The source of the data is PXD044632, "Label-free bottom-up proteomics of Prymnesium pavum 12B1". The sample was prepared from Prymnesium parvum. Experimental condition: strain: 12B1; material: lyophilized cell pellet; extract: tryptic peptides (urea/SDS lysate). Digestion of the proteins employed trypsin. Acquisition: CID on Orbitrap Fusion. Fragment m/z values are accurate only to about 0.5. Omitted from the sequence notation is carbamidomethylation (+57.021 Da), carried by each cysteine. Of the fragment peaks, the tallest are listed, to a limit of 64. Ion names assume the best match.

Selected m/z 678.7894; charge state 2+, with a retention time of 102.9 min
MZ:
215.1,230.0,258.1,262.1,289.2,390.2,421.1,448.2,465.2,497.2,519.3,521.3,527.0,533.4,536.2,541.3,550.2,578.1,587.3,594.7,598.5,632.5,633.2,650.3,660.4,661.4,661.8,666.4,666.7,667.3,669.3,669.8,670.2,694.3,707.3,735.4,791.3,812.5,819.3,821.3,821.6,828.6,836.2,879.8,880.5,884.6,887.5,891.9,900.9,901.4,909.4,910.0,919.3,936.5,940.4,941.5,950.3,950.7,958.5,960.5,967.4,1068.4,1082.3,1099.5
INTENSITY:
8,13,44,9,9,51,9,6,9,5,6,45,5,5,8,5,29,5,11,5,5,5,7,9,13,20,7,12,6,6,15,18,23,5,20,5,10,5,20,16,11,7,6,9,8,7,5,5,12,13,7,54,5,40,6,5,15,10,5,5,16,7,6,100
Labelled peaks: 289.2: y2 +NR, 390.2: y3 +T, 521.3: y4 +M, 707.3: y5 +W, 821.3: y6 +N, 936.5: y7 +D, 1099.5: y8 +Y, 550.2: y8++, 258.1: b2 +AW, 421.1: b3 +Y, 536.2: b4 +D, 650.3: b5 +N, 836.2: b6 +W, 967.4: b7 +M, 1068.4: b8 +T, 633.2: b5-NH3, 819.3: b6-NH3, 950.3: b7-NH3, 230.0: a2, 669.8: precursor-H2O++
Match: AWYDNWMTNR - secure
PTMs: none | Calculated monoisotopic mass: 1355.5717 Da | Matched intensity: 55% | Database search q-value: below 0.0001 | Taxon: Prymnesium parvum | Stretches of unproven order: A1-W2, N9-R10